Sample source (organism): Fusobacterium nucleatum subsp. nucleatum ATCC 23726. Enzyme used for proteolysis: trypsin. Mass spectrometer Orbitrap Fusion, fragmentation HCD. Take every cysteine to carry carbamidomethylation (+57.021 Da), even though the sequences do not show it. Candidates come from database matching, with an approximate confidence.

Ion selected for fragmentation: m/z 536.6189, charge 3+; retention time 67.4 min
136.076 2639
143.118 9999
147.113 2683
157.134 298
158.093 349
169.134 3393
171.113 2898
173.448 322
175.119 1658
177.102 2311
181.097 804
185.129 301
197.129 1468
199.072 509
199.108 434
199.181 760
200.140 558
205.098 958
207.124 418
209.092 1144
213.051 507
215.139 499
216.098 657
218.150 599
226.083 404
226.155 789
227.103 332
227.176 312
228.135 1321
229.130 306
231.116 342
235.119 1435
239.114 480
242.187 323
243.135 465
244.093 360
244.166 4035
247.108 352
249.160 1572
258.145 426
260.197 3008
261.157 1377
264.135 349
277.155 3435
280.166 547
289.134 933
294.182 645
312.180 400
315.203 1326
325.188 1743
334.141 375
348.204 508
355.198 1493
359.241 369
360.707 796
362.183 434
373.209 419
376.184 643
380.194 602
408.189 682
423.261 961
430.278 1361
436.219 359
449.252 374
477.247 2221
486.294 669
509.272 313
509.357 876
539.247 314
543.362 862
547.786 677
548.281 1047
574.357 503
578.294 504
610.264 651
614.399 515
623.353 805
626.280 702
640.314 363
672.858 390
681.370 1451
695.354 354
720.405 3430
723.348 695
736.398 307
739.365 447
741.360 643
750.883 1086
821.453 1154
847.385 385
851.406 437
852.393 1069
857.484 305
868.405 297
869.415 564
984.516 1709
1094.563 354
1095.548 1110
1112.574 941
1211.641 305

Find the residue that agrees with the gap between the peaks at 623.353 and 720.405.
Here the gap is 97.052, a match for proline (P) with its residue mass of 97.053.

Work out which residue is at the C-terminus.
Lysine, written K.

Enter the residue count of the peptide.
The peptide has 14 residues.

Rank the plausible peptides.
GIEPVQYTPHIEPK (almost certain, 99%)

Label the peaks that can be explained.
147.113 y1; 244.166 y2; 373.209 y3; 486.294 y4; 623.353 y5; 312.180 y5 2+; 720.405 y6; 360.707 y6 2+; 821.453 y7; 984.516 y8; 1112.574 y9; 1211.641 y10; 171.113 b2; 226.155 y2-H2O; 355.198 y3-H2O; 1094.563 y9-H2O; 1095.548 y9-NH3; 547.786 y9-H2O 2+; 548.281 y9-NH3 2+; 143.118 a2; 325.188 int. PVQ; 348.204 int. PHI; 362.183 int. HIE-H2O; 380.194 int. HIE; 449.252 int. TPHI; 477.247 int. PHIE; 136.076 Y immonium

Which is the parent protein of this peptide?
Penicillin-binding protein 2 (mrdA, D5RD59), residues 601 to 614.

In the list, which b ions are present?
b2.

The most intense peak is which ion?
The peak at m/z 143.118 is a2: the first 2 residues (GI), charge 1+, minus CO.

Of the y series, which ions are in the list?
y1, y2, y3, y4, y5, y6, y7, y8, y9 and y10.